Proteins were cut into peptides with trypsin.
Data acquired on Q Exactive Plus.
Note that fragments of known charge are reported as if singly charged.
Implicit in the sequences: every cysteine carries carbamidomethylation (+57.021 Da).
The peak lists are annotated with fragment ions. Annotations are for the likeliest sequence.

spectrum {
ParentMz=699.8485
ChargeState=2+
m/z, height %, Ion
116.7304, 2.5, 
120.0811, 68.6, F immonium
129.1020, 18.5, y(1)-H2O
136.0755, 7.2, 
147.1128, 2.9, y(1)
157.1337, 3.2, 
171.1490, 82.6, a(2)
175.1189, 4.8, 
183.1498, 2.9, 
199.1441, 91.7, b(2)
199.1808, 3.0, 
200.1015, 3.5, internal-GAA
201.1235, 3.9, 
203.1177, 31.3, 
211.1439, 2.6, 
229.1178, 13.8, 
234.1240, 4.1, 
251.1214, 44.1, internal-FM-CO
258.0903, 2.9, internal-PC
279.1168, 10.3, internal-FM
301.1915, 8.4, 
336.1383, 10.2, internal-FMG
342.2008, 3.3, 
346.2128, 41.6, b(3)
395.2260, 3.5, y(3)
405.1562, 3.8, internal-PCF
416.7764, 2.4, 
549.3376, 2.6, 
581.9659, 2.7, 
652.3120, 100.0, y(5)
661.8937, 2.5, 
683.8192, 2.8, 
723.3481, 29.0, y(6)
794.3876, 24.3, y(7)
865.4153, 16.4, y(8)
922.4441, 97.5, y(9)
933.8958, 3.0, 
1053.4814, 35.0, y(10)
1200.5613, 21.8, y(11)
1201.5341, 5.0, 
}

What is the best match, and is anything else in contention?
VVFMGAAAPCFTK
How sure: near certain, 99%

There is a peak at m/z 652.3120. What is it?
The annotation at m/z 652.3120 is y(5), which stands for the last 5 residues (PCFTK), charge 1+.